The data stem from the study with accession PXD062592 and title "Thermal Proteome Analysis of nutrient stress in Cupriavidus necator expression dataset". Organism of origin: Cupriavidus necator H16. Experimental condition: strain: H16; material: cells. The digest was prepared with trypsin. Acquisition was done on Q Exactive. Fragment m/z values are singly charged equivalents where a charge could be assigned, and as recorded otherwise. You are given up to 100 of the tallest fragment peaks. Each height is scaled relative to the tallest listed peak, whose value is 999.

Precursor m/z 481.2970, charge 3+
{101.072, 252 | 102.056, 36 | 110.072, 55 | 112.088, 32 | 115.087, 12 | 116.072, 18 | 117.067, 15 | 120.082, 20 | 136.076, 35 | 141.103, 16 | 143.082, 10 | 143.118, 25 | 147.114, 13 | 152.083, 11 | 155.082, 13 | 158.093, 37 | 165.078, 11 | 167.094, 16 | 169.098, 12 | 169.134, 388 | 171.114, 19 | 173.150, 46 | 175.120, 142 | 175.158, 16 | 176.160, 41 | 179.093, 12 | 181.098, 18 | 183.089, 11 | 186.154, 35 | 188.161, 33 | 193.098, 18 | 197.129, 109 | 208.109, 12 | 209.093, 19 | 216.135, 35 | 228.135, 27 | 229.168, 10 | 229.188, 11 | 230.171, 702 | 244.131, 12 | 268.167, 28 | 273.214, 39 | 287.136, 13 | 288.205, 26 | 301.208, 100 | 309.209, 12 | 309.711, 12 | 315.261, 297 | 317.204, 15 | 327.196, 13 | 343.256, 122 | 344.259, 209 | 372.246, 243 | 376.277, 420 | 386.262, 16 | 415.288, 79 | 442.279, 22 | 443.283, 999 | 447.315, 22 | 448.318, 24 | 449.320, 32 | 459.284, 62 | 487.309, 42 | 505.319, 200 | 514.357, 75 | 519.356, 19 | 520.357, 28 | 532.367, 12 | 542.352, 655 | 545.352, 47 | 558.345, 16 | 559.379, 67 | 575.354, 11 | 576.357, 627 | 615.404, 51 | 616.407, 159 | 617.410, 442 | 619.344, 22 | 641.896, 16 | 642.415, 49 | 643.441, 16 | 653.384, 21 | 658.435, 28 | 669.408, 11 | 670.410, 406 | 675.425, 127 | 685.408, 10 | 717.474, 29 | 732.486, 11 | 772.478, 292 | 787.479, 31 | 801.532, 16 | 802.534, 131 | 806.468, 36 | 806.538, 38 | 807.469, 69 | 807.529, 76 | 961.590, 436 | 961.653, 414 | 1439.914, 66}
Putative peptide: (tmt)-AAAVQPVAEK(tmt) (99%)
Mods: a TMT 6/10/11-plex tag on the N-terminus and a TMT 6/10/11-plex tag on K10
Molecular formula: C59[13C]8H114N14[15N]2O18
Monoisotopic mass: 1440.8706 Da
Error: -1.0 ppm
Cleavages seen: 9 of 9
Organism: Cupriavidus necator
Specificity: one end was not made by the enzyme
Order not shown by the fragments: none
Peak labels: 376.277 y1 +K(tmt); 505.319 y2 +E; 576.357 y3 +A; 675.425 y4 +V; 772.478 y5 +P; 301.208 b1 +(tmt)-A; 372.246 b2 +A; 443.283 b3 +A; 542.352 b4 +V; 670.410 b5 +Q; 487.309 y2-H2O; 558.345 y3-H2O; 653.384 b5-NH3; 273.214 a1; 415.288 a3; 514.357 a4; 642.415 a5; 115.087 int(AA-CO); 143.082 int(AA); 143.118 int(AV-CO); 169.134 int(PV-CO); 171.114 int(AV); 197.129 int(PV); 228.135 int(VQ); 268.167 int(PVA); 101.072 imm(Q); 102.056 imm(E); 230.171 cleaved tag